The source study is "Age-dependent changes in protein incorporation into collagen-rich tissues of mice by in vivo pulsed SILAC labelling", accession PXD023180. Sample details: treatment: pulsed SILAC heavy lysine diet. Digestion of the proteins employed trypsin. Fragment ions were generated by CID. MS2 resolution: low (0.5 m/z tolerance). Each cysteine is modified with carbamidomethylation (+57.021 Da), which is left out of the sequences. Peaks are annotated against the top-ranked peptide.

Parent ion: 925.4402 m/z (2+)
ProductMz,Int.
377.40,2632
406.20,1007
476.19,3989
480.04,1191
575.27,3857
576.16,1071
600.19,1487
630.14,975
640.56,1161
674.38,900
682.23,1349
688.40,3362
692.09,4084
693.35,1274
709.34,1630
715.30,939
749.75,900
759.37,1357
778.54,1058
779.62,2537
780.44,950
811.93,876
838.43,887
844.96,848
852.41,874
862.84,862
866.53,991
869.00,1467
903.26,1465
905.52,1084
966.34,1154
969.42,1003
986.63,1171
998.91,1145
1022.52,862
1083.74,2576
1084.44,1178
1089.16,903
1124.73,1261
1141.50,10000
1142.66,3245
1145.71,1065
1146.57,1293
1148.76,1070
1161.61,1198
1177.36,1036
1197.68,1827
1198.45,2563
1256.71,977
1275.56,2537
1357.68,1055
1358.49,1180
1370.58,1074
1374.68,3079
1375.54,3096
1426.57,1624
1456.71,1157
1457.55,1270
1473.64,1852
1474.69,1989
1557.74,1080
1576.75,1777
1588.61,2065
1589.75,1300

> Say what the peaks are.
{"1141.50": "y10", "692.09": "b6-NH3", "476.19": "y4", "575.27": "y5", "688.40": "y6", "1142.66": "y10+i", "1375.54": "b12+i", "1374.68": "b12", "779.62": "y14^2", "1275.56": "b11", "1588.61": "b14", "1474.69": "b13+i", "1473.64": "b13", "709.34": "b6", "1426.57": "y13", "1589.75": "b14+i", "1457.55": "b13-NH3+i", "1456.71": "b13-NH3", "1557.74": "y14", "576.16": "y5+i", "406.20": "b3-H2O"}

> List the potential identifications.
YEMGNNPENLLVVDSR
Conf.: firm, 99%

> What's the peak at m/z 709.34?
m/z 709.34: b6, the first 6 residues (YEMGNN), charge 1+.

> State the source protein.
Desmoglein-1-alpha (Dsg1a, Q61495), residues 423 to 438; it is shared, with other genes numbering 1.

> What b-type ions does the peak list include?
b6, b11, b12, b13 and b14.

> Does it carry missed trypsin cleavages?
None were missed.